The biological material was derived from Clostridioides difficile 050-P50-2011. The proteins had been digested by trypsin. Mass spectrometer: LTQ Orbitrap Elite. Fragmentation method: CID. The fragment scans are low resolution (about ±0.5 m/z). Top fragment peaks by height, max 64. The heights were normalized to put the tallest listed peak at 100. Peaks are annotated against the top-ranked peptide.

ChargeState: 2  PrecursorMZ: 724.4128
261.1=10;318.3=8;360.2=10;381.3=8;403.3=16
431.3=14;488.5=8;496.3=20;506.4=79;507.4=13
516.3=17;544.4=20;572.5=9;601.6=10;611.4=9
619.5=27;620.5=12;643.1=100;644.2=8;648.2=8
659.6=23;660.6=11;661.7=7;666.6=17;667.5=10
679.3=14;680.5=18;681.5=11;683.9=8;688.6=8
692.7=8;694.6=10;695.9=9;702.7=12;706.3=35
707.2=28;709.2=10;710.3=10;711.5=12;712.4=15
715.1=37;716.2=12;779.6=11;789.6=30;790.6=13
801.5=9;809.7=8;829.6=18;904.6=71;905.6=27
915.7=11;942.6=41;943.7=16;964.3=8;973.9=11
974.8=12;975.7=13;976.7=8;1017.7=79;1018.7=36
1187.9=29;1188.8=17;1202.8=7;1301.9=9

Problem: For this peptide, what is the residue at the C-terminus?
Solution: Lysine, K.

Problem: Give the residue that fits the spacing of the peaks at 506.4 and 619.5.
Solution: A gap of 113.1 fits leucine or isoleucine (L/I), residue mass 113.1.

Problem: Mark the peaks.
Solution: 506.4: y4+ | 619.5: y5+ | 789.6: y7+ | 904.6: y8+ | 1017.7: y9+ | 1187.9: y11+ | 643.1: y12++ | 261.1: b2+ | 318.3: b3+ | 431.3: b4+ | 544.4: b5+ | 659.6: b6+ | 829.6: b8+ | 942.6: b9+ | 1202.8: b11+ | 1301.9: b12+ | 488.5: y4-H2O+ | 712.4: b7-H2O+ | 403.3: a4+ | 715.1: precursor-H2O++ | 507.4: y4+ 13C | 620.5: y5+ 13C | 660.6: b6+ 13C | 790.6: y7+ 13C | 905.6: y8+ 13C | 943.7: b9+ 13C | 1018.7: y9+ 13C | 1188.8: y11+ 13C

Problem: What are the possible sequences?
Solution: YPGLLDAVLPYVK (0.99)